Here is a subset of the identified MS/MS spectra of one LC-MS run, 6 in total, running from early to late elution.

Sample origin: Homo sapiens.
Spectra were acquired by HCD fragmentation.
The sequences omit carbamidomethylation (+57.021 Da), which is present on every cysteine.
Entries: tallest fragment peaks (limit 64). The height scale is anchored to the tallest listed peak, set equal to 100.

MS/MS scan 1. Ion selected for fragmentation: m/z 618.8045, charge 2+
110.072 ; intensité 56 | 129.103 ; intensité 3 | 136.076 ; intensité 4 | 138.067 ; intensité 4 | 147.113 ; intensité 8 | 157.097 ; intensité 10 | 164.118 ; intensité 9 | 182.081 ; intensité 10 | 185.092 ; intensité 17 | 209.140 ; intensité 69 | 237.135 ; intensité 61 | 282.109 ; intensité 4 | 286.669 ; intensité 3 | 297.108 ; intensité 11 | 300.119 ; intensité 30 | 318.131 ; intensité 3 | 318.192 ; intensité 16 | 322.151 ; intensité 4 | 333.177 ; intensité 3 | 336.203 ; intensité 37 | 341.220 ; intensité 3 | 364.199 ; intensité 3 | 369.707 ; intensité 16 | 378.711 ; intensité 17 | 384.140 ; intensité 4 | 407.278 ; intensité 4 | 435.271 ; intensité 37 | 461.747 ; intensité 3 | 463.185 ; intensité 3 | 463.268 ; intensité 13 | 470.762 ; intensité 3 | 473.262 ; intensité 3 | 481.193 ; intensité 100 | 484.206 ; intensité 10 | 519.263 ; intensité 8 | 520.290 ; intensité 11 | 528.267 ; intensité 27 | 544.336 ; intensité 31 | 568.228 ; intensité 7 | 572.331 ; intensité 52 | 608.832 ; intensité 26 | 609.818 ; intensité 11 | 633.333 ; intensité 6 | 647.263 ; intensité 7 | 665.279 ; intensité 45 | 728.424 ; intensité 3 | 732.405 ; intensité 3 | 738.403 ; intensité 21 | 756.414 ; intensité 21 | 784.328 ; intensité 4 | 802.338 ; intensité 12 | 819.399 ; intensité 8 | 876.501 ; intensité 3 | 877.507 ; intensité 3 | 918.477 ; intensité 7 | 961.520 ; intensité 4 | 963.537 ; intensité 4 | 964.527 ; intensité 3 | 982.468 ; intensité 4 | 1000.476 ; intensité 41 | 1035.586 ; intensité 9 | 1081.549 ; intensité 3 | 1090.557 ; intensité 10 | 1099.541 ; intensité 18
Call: HVVVHPSPSDY
Confidence: 99%
Explained intensity: 83%
Measured neutral mass: 1235.594 Da
Order not shown by the fragments: none
Peak identities: y1+ = 182.081, y2+ = 297.108, y3+ = 384.140, y4+ = 481.193, y5+ = 568.228, y6+ = 665.279, y7+ = 802.338, y9+ = 1000.476, y10+ = 1099.541, b2+ = 237.135, b3+ = 336.203, b4+ = 435.271, b5+ = 572.331, b5++ = 286.669, b7+ = 756.414, b7++ = 378.711, b10++ = 528.267, y4-H2O+ = 463.185, y6-H2O+ = 647.263, y7-H2O+ = 784.328, y9-H2O+ = 982.468, b3-H2O+ = 318.192, b7-H2O+ = 738.403, b7-H2O++ = 369.707, b9-H2O++ = 461.747, b10-H2O++ = 519.263, a2+ = 209.140, a4+ = 407.278, a5+ = 544.336, a7+ = 728.424, int. PS-CO = 157.097, int. PS = 185.092, int. PSD-H2O = 282.109, int. PSD = 300.119, int. HPS = 322.151, int. PSPSD = 484.206, Imm-H = 110.072, Imm-Y = 136.076

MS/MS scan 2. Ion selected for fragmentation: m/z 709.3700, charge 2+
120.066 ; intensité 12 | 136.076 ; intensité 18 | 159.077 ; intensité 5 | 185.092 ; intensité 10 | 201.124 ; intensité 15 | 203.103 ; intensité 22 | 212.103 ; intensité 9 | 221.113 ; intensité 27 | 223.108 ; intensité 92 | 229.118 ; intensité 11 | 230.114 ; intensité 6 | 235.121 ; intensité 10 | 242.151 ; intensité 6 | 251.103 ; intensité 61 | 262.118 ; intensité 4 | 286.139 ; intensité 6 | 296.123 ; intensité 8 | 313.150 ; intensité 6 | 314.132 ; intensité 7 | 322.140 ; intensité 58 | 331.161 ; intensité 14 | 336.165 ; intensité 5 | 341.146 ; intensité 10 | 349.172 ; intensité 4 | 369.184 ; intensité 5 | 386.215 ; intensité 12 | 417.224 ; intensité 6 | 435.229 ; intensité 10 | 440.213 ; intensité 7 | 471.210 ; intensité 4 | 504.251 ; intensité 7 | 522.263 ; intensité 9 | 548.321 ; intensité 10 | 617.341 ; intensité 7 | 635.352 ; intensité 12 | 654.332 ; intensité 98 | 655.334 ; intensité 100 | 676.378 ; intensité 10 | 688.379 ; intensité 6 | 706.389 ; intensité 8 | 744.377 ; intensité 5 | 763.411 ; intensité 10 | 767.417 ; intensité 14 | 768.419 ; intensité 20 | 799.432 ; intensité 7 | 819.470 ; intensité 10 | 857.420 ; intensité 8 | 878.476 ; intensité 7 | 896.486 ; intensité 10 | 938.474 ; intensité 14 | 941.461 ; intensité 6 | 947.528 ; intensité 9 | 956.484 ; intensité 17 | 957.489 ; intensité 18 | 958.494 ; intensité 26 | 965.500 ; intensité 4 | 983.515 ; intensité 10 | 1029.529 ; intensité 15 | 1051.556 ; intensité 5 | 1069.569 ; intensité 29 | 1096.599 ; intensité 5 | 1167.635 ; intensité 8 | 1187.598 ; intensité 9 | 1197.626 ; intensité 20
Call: SYALSPHTVIQTT
Confidence: 99%
Explained intensity: 54%
Measured neutral mass: 1416.725 Da
Order not shown by the fragments: S1-Y2, H7-T8
Peak identities: y1+ = 120.066, y2+ = 221.113, y3+ = 349.172, y7+ = 799.432, y8+ = 896.486, y9+ = 983.515, y10+ = 1096.599, y11+ = 1167.635, b2+ = 251.103, b3+ = 322.140, b8+ = 857.420, b9+ = 956.484, b10+ = 1069.569, b11+ = 1197.626, y2-H2O+ = 203.103, y3-H2O+ = 331.161, y8-H2O+ = 878.476, y9-H2O+ = 965.500, b5-H2O+ = 504.251, b9-H2O+ = 938.474, b10-H2O+ = 1051.556, a2+ = 223.108, int. SP = 185.092, int. LS = 201.124, int. QT-H2O = 212.103, int. QT = 230.114, int. PH = 235.121, int. IQ = 242.151, int. PHT = 336.165, int. PHTVI = 548.321, int. PHTVIQ = 676.378, Imm-Y = 136.076, b9+ 13C = 957.489

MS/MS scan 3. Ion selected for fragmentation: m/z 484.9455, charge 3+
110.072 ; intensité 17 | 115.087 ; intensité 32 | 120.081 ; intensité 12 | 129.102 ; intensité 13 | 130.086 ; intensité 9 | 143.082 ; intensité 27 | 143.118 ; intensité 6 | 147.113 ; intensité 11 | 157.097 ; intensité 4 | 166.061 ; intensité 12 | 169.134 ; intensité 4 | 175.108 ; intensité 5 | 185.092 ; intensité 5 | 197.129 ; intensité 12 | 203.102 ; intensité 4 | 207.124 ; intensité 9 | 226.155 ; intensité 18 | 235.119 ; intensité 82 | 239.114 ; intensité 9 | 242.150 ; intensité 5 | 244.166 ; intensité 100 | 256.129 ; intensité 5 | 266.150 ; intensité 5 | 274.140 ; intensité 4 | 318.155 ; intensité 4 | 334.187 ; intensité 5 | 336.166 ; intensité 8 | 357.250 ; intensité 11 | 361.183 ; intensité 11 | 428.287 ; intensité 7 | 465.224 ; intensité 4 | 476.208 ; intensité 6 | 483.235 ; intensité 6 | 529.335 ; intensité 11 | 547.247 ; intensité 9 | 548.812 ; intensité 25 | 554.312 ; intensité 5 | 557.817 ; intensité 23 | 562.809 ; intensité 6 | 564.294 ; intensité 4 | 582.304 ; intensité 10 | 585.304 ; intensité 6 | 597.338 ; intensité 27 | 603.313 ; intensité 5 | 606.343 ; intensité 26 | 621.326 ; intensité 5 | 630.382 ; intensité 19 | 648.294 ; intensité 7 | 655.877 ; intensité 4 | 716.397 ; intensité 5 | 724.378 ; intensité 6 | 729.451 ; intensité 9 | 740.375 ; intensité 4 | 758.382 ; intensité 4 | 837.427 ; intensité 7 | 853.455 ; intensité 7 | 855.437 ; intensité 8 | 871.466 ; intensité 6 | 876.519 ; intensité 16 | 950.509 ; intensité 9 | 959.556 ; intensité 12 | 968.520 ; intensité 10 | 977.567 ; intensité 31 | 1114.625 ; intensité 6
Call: AAVPHTFVTTALPK
Confidence: 99%
Explained intensity: 81%
Measured neutral mass: 1451.815 Da
Order not shown by the fragments: none
Peak identities: y1+ = 147.113, y2+ = 244.166, y3+ = 357.250, y4+ = 428.287, y5+ = 529.335, y6+ = 630.382, y7+ = 729.451, y8+ = 876.519, y9+ = 977.567, y10+ = 1114.625, y10++ = 557.817, y11++ = 606.343, y12++ = 655.877, b2+ = 143.082, b3+ = 242.150, b7+ = 724.378, y1-H2O+ = 129.102, y1-NH3+ = 130.086, y2-H2O+ = 226.155, y9-H2O+ = 959.556, y10-H2O++ = 548.812, y11-H2O++ = 597.338, a2+ = 115.087, int. VP-CO = 169.134, int. TT-CO = 175.108, int. TT-H2O = 185.092, int. VP = 197.129, int. TT = 203.102, int. PH-CO = 207.124, int. PH = 235.119, int. HT = 239.114, int. TTA-H2O = 256.129, int. TTA = 274.140, int. PHT-H2O = 318.155, int. VPH = 334.187, int. PHT = 336.166, int. PHTF = 483.235, int. PHTFV = 582.304, Imm-H = 110.072, Imm-F = 120.081

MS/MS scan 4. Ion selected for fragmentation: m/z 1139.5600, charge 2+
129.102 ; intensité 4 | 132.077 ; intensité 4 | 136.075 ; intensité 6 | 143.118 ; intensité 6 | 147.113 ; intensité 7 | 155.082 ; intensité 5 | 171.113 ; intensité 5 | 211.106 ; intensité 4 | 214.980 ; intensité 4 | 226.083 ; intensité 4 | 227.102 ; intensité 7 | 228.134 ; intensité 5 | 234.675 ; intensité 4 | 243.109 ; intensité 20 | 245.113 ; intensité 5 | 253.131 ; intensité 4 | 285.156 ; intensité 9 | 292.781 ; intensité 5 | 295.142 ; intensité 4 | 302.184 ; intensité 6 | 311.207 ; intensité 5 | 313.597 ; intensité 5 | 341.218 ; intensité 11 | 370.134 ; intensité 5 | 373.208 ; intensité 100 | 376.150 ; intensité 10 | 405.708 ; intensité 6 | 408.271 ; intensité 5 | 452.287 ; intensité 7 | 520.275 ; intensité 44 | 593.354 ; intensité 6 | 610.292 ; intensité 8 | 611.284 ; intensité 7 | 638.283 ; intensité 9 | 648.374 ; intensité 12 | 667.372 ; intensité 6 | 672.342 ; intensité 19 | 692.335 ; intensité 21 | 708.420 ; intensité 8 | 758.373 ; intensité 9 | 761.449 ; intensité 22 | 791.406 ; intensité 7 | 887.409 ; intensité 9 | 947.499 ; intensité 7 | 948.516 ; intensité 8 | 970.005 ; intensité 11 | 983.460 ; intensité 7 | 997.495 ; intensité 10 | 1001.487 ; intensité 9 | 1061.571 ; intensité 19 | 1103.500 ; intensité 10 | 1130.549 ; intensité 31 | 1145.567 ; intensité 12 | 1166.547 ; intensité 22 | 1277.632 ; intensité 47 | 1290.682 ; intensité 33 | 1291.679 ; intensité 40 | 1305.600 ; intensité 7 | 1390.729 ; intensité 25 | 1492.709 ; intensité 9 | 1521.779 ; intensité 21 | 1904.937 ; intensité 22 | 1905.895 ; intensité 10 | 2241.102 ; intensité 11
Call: GINQGSAQMLSENGELKFPEK as its M+1 isotope
Confidence: 85%
Explained intensity: 54%
Measured neutral mass: 2277.105 Da (M+1 peak)
Order not shown by the fragments: G1-I2, Q4-Q8, S11-E12, N13-E15
Peak identities: y1+ = 147.113, y3+ = 373.208, y4+ = 520.275, y5+ = 648.374, y6+ = 761.449, y9+ = 1061.571, y11+ = 1277.632, y12+ = 1390.729, y13+ = 1521.779, b2+ = 171.113, b3+ = 285.156, b9+ = 887.409, b18+ = 1904.937, b19++ = 1001.487, y1-H2O+ = 129.102, b7-H2O+ = 610.292, b7-NH3+ = 611.284, b10-NH3+ = 983.460, a2+ = 143.118, prec-NH3++ = 1130.549, int. PE = 227.102, int. IN = 228.134, int. NQ = 243.109

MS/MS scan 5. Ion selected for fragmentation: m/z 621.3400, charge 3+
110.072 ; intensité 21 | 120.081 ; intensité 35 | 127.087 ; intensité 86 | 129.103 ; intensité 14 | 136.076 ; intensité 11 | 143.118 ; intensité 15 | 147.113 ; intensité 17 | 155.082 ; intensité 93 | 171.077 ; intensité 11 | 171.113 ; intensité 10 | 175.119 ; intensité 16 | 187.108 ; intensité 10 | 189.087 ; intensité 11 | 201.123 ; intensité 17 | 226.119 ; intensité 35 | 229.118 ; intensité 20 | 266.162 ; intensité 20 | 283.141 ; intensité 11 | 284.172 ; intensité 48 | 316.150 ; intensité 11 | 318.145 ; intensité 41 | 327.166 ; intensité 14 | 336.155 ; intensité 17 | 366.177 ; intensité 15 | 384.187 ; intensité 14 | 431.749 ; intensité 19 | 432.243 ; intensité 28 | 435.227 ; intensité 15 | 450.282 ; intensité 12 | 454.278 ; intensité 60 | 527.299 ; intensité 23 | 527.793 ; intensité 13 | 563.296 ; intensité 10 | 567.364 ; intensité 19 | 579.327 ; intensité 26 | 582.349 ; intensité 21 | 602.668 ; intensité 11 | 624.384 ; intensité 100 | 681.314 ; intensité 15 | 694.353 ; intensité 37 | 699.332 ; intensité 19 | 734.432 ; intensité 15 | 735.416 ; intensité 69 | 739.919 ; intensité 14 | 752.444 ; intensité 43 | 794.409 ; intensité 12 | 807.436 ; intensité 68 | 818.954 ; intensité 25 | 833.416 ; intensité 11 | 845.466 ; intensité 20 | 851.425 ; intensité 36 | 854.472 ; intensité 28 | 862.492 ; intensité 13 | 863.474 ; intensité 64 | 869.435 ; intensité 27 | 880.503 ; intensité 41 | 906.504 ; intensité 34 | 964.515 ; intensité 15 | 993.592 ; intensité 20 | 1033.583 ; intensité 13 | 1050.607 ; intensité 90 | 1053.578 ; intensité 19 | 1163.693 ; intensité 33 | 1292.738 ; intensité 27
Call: GPAGTSVELGLQQGIGLHK
Confidence: 98%
Explained intensity: 74%
Measured neutral mass: 1860.998 Da
Order not shown by the fragments: G1-P2, S6-V7, G16-L17
Peak identities: y1+ = 147.113, y2+ = 284.172, y4+ = 454.278, y5+ = 567.364, y6+ = 624.384, y7+ = 752.444, y8+ = 880.503, y9+ = 993.592, y10+ = 1050.607, y11+ = 1163.693, y11++ = 582.349, y12+ = 1292.738, y14++ = 739.919, y16++ = 818.954, y17++ = 854.472, b2+ = 155.082, b3+ = 226.119, b4+ = 283.141, b5+ = 384.187, b8+ = 699.332, b10+ = 869.435, y1-H2O+ = 129.103, y2-H2O+ = 266.162, y7-NH3+ = 735.416, y8-NH3+ = 863.474, y8-NH3++ = 432.243, y10-NH3+ = 1033.583, y17-H2O++ = 845.466, b5-H2O+ = 366.177, b9-H2O+ = 794.409, b10-H2O+ = 851.425, b11-H2O+ = 964.515, a2+ = 127.087, int. LG-CO = 143.118, int. TS-H2O = 171.077, int. LG = 171.113, int. SV = 187.108, int. TS = 189.087, int. VE-CO = 201.123, int. VE = 229.118, int. SVE = 316.150, int. PAGT = 327.166, Imm-H = 110.072

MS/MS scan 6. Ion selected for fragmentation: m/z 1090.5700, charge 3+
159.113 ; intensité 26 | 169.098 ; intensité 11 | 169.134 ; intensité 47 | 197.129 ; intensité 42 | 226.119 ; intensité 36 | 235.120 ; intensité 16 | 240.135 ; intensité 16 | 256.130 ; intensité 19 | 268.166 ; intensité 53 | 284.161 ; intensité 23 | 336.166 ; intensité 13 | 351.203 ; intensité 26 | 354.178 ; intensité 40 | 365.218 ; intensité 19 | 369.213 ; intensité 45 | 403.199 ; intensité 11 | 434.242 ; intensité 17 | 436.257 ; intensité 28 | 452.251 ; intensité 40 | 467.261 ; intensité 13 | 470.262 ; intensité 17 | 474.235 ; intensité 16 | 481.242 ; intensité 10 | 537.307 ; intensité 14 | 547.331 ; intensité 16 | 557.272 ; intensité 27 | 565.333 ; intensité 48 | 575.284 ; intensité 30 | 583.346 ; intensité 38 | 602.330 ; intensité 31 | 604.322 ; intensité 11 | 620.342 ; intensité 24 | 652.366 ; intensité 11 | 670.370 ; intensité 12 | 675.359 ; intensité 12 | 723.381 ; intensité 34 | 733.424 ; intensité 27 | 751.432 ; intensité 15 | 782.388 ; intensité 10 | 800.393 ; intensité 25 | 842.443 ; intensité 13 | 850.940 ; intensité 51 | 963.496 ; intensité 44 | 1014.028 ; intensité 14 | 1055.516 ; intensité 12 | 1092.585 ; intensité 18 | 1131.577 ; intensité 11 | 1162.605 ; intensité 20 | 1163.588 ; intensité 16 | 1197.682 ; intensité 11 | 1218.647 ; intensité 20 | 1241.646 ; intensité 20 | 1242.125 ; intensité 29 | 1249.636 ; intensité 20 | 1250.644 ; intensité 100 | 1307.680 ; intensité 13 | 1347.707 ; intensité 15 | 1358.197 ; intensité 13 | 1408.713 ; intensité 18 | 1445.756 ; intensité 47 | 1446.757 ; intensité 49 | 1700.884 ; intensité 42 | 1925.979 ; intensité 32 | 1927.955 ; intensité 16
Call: SVPVATTLPAAYATPQPGTPVSPVQYAHLPHT as its M+1 isotope
Confidence: 90%
Explained intensity: 73%
Measured neutral mass: 3268.688 Da (M+1 peak)
Order not shown by the fragments: S1-P3, V4-L8, P9-A13, P15-Q16, P17-T19, P20-V21, P23-Y26, P30-T32
Peak identities: y3+ = 354.178, y4+ = 467.261, y5+ = 604.322, y6+ = 675.359, y10+ = 1162.605, y11+ = 1249.636, y13+ = 1445.756, y13++ = 723.381, y16+ = 1700.884, y16++ = 850.940, y18+ = 1925.979, y18++ = 963.496, y19++ = 1014.028, y24++ = 1250.644, b3+ = 284.161, y3-H2O+ = 336.166, y16-NH3++ = 842.443, y24-H2O++ = 1241.646, y24-NH3++ = 1242.125, b2-H2O+ = 169.098, b4-H2O+ = 365.218, b5-H2O+ = 436.257, b6-H2O+ = 537.307, b8-H2O+ = 751.432, a2+ = 159.113, int. VP-CO = 169.134, int. VP = 197.129, int. PQ = 226.119, int. PH = 235.120, int. PAA = 240.135, int. PGT = 256.130, int. PVA = 268.166, int. PVAT = 369.213, int. PAAY = 403.199, int. PGTPV = 452.251, int. PVATT = 470.262, int. PAAYA = 474.235, int. PQPGT = 481.242, int. PAAYAT = 575.284, int. PVATTL = 583.346, y13+ 13C = 1446.757